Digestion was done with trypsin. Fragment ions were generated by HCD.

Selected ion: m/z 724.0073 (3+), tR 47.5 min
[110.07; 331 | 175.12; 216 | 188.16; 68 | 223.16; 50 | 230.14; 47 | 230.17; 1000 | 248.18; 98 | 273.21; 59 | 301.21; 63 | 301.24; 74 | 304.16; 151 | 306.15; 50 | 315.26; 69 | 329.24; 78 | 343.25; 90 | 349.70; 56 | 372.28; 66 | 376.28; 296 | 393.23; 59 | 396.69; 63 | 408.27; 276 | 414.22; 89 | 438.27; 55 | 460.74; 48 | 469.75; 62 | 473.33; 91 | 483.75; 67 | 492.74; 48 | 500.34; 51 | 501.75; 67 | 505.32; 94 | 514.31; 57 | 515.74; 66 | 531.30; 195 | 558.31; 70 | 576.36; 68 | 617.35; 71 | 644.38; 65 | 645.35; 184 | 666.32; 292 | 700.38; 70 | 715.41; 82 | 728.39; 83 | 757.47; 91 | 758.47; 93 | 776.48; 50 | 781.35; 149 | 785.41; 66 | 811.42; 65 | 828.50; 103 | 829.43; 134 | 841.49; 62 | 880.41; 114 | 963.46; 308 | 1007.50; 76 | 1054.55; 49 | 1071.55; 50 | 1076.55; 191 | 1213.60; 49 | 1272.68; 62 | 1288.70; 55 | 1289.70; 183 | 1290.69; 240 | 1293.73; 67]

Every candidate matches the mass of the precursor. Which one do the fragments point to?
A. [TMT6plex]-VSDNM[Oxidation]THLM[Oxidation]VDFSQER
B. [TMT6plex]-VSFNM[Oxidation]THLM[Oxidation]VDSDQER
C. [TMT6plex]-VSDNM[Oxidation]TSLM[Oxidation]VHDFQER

The answer is A, [TMT6plex]-VSDNM[Oxidation]THLM[Oxidation]VDFSQER. Matched fragment ions of the b and y series: 8 for A, 3 for B and 5 for C.

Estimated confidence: near certain, 99%
Peaks accounted for:
110.07 Imm-H
175.12 y(1)
230.17 tag ion
301.24 a(1)
304.16 y(2)
329.24 b(1)
515.74 b(7)++
531.30 b(3)
666.32 y(5)
781.35 y(6)
880.41 y(7)
963.46 y(8)-CH4SO
1213.60 y(10)-CH4SO